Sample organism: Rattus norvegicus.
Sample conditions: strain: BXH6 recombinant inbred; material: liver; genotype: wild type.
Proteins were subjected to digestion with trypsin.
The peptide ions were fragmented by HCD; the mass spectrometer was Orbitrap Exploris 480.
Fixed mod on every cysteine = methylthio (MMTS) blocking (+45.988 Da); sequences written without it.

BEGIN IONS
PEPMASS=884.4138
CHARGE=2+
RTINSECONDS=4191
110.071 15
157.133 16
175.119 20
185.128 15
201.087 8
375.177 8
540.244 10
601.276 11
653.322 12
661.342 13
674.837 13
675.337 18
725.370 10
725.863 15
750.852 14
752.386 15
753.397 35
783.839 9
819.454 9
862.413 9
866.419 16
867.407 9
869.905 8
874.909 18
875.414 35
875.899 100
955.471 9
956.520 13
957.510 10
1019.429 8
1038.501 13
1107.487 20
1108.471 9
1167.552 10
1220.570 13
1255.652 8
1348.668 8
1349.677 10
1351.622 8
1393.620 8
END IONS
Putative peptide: RMSPEEFTEIMNQR
ID confidence: 0.99
Modifications: none
Elemental formula: C73H118N22O25S2
Bonds covered: 7 of 13
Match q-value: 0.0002
Protein match: Hydroxymethylglutaryl-CoA synthase, mitochondrial (Hmgcs2, P22791)
Residues: 454-467
Species: Rattus norvegicus
Order taken from the database: R1-S3, P4-E5, F7-E9, N12-Q13
Assignments:
175.119 y1
661.342 y5
1038.501 y8
1167.552 y9
1393.620 y11
375.177 b3
601.276 b5
1107.487 b9
1220.570 b10
1351.622 b11
875.414 p-18(2+)
875.899 p-17(2+)